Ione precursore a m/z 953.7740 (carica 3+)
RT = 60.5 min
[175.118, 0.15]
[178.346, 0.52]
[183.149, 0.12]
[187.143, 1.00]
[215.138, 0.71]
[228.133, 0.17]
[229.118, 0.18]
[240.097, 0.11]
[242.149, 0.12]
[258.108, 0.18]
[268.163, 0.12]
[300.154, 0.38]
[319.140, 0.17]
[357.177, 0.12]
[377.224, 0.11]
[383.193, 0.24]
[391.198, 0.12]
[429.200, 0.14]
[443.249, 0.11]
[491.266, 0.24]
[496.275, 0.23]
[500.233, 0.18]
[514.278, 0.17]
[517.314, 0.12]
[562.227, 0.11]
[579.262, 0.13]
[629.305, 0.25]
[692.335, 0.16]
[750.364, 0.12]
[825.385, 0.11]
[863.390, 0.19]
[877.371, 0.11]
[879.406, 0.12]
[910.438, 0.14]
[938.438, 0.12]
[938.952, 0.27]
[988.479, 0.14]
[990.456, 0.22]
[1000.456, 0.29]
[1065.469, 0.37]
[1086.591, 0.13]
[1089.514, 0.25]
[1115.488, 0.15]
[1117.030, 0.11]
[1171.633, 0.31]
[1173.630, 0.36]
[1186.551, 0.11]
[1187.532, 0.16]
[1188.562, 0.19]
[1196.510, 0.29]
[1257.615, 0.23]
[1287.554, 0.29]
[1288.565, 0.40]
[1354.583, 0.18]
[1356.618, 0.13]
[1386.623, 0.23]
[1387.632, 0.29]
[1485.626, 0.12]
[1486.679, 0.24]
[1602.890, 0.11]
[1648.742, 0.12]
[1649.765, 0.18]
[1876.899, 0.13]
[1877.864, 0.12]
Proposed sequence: NGFEEGKDIVVSVMSAMGEEQMC[Carbamidomethyl]ALK
Assignment confidence: very likely, 90%
Modified residues: carbamidomethylation on C23 | Explained intensity: 20% | From protein: Eukaryotic translation initiation factor 5A-3 (ELF5A-3, Q9C505) | Species: Arabidopsis thaliana | Precursor neutral mass: 2858.300 Da | Order not fixed by the main ion series: N1-F3, E4-D8, V11-V13, S15-A16, G18-E19, Q21-M22, C23-K26
Annotated peaks:
[175.118, 0.15] [?]
[178.346, 0.52] [?]
[183.149, 0.12] [?]
[187.143, 1.00] [?]
[215.138, 0.71] [?]
[228.133, 0.17] [?]
[229.118, 0.18] [?]
[240.097, 0.11] [?]
[242.149, 0.12] [?]
[258.108, 0.18] [?]
[268.163, 0.12] [?]
[300.154, 0.38] [?]
[319.140, 0.17] [b3]
[357.177, 0.12] [?]
[377.224, 0.11] [?]
[383.193, 0.24] [?]
[391.198, 0.12] [?]
[429.200, 0.14] [?]
[443.249, 0.11] [?]
[491.266, 0.24] [y4]
[496.275, 0.23] [?]
[500.233, 0.18] [?]
[514.278, 0.17] [?]
[517.314, 0.12] [?]
[562.227, 0.11] [?]
[579.262, 0.13] [?]
[629.305, 0.25] [b12-H2O++]
[692.335, 0.16] [?]
[750.364, 0.12] [y6]
[825.385, 0.11] [?]
[863.390, 0.19] [?]
[877.371, 0.11] [b8]
[879.406, 0.12] [y7]
[910.438, 0.14] [?]
[938.438, 0.12] [?]
[938.952, 0.27] [?]
[988.479, 0.14] [?]
[990.456, 0.22] [b9]
[1000.456, 0.29] [?]
[1065.469, 0.37] [y9]
[1086.591, 0.13] [?]
[1089.514, 0.25] [b10]
[1115.488, 0.15] [?]
[1117.030, 0.11] [?]
[1171.633, 0.31] [?]
[1173.630, 0.36] [?]
[1186.551, 0.11] [?]
[1187.532, 0.16] [?]
[1188.562, 0.19] [?]
[1196.510, 0.29] [y10]
[1257.615, 0.23] [b12-H2O]
[1287.554, 0.29] [?]
[1288.565, 0.40] [?]
[1354.583, 0.18] [y12]
[1356.618, 0.13] [?]
[1386.623, 0.23] [?]
[1387.632, 0.29] [?]
[1485.626, 0.12] [y13]
[1486.679, 0.24] [?]
[1602.890, 0.11] [?]
[1648.742, 0.12] [?]
[1649.765, 0.18] [?]
[1876.899, 0.13] [?]
[1877.864, 0.12] [?]
Probably co-isolated: TILDAIEQVGGIYVVTADHGNAEDMVK, charge 3, m/z 953.48; its peaks: b2 215.138, y3 377.224, b4 443.249, y8 863.390, y9 1000.456, y13 1386.623

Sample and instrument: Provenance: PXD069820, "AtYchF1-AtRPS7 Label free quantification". The sample was obtained from Arabidopsis thaliana. Experimental condition: material: whole seedlings; time: 11 days old. Digestion protease: trypsin. Mass spectrometer Orbitrap Fusion Lumos, fragmentation HCD.